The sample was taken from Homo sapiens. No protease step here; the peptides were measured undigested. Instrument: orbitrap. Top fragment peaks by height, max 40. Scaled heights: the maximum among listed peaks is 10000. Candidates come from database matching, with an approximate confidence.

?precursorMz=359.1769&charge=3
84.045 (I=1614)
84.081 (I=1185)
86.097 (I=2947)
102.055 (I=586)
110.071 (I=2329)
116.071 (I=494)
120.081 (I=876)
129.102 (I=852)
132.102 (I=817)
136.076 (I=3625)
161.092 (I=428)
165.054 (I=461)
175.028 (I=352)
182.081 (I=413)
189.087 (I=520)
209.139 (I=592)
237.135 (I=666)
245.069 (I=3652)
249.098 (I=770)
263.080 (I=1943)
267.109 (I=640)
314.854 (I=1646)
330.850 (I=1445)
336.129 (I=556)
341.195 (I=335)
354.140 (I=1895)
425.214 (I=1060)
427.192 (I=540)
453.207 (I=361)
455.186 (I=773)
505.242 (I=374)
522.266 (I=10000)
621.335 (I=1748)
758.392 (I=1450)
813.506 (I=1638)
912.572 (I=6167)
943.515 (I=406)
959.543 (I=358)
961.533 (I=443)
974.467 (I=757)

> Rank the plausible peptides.
TSEHVPSRY, 99%

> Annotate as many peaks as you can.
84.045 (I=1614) E-H2O immonium
84.081 (I=1185) unassigned
86.097 (I=2947) unassigned
102.055 (I=586) E immonium
110.071 (I=2329) H immonium
116.071 (I=494) unassigned
120.081 (I=876) unassigned
129.102 (I=852) unassigned
132.102 (I=817) unassigned
136.076 (I=3625) Y immonium
161.092 (I=428) a2+
165.054 (I=461) unassigned
175.028 (I=352) unassigned
182.081 (I=413) y1+
189.087 (I=520) b2+
209.139 (I=592) internal-HV-CO
237.135 (I=666) internal-HV
245.069 (I=3652) unassigned
249.098 (I=770) internal-EH-H2O
263.080 (I=1943) unassigned
267.109 (I=640) internal-EH
314.854 (I=1646) unassigned
330.850 (I=1445) unassigned
336.129 (I=556) internal-SEH-H2O
341.195 (I=335) internal-PSR
354.140 (I=1895) internal-SEH
425.214 (I=1060) y3+
427.192 (I=540) a4+
453.207 (I=361) internal-SEHV
455.186 (I=773) b4+
505.242 (I=374) y4-NH3+
522.266 (I=10000) y4+
621.335 (I=1748) y5+
758.392 (I=1450) y6+
813.506 (I=1638) unassigned
912.572 (I=6167) unassigned
943.515 (I=406) unassigned
959.543 (I=358) unassigned
961.533 (I=443) unassigned
974.467 (I=757) y8+

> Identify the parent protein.
Alpha/beta-tubulin-N-acetyltransferase 9 (NAT9, Q9BTE0), residues 20 to 28.

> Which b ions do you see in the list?
b2 and b4.

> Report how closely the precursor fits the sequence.
That is an error of -0.5 ppm, since the calculated m/z is 359.1771.